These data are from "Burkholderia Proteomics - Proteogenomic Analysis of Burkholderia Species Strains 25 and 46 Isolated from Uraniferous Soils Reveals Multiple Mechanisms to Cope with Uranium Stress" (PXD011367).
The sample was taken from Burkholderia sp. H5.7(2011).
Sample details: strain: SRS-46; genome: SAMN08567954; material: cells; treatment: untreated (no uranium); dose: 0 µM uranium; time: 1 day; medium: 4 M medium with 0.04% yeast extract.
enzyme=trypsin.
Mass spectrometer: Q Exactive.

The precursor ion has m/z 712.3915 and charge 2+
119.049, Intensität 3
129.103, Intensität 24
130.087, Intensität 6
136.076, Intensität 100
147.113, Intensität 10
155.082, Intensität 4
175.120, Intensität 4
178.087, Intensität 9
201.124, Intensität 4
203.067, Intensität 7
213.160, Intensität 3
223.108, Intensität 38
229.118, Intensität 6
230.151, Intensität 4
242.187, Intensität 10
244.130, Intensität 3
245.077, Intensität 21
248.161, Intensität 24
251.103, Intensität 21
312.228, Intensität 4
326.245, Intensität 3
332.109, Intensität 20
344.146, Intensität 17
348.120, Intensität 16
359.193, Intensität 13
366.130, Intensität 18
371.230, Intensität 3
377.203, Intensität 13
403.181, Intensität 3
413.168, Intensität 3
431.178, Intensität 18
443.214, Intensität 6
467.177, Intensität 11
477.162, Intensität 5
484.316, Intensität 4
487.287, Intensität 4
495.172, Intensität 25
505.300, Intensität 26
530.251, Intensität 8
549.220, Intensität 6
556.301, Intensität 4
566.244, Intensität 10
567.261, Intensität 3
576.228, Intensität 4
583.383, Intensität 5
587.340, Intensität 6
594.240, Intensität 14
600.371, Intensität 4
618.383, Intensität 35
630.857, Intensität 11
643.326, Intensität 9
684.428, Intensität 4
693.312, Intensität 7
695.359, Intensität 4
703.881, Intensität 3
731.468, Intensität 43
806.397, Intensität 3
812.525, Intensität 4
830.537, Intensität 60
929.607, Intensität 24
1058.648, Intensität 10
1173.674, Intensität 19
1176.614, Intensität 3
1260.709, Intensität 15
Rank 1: YSDEVVILKETK
Estimated probability: 99%
Competing matches: none
PTMs: none; Error: +5.5 ppm; Explained intensity: 91%; Bonds covered: 11 of 11; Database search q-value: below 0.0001; Precursor neutral mass: 1422.768 Da
Ion assignments:
129.10: y1-H2O
130.09: y1-NH3
136.08: Y immonium
147.11: y1
201.12: internal-EV-CO
203.07: internal-SD
213.16: internal-VI
223.11: a2
229.12: internal-EV
230.15: y2-H2O
242.19: internal-LK
245.08: internal-DE
248.16: y2
251.10: b2
312.23: internal-VVI
326.25: internal-VIL
332.11: internal-SDE
344.15: internal-DEV
348.12: b3-H2O
359.19: y3-H2O
366.13: b3
371.23: internal-LKE
377.20: y3
431.18: internal-SDEV
443.21: internal-DEVV
467.18: a4
477.16: b4-H2O
484.32: internal-ILKE
487.29: y4-H2O
495.17: b4
505.30: y4
566.24: a5
576.23: b5-H2O
587.34: y10(2+)
594.24: b5
600.37: y5-H2O
618.38: y5
630.86: y11(2+)
693.31: b6
703.88: prec-NH3(2+)
731.47: y6
806.40: b7
812.53: y7-H2O
830.54: y7
929.61: y8
1058.65: y9
1173.67: y10
1176.61: b10
1260.71: y11